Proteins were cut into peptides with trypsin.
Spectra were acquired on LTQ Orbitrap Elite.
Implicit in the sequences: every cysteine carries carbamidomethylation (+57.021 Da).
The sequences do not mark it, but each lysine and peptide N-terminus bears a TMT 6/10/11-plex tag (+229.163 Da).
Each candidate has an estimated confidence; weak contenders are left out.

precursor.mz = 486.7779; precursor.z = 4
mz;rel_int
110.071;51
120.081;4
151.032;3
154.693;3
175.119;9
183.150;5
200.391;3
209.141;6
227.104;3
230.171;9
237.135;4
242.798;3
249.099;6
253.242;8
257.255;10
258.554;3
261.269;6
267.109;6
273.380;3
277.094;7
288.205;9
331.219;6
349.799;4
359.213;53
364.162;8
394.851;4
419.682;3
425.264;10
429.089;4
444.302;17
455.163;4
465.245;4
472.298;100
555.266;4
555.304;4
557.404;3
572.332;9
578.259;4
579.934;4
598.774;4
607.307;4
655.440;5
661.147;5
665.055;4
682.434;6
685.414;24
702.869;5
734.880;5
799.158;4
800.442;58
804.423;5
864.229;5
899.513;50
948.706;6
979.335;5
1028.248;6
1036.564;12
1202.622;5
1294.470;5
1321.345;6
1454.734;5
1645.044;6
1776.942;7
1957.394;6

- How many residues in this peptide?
  The peptide has 14 residues.

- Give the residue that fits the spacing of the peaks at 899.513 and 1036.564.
  Observed difference: 137.051. Matching residue: histidine (H). Residue mass: 137.059.

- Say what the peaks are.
  175.119: y1 +R
288.205: y2 +L
425.264: y3 +H
572.332: y4 +F
685.414: y5 +I
800.442: y6 +D
899.513: y7 +V
1036.564: y8 +H
359.213: b1 +E
472.298: b2 +I
682.434: b4 +PI
555.304: y4-NH3
331.219: a1
444.302: a2
209.141: internal HV-CO
227.104: internal PE
237.135: internal HV
249.099: internal EH-H2O
267.109: internal EH
364.162: internal PEH
465.245: internal HVDI
578.259: internal PEHVD
110.071: H immonium
120.081: F immonium
230.171: cleaved tag

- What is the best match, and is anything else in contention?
  EIPIPEHVDIFHLR
Probability correct: 0.99
Could also be: nothing close

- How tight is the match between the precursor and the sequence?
  Against the calculated m/z of 486.7781, the error is -0.3 ppm.

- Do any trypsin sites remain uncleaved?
  Zero missed sites.

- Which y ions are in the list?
  y1, y2, y3, y4, y5, y6, y7 and y8.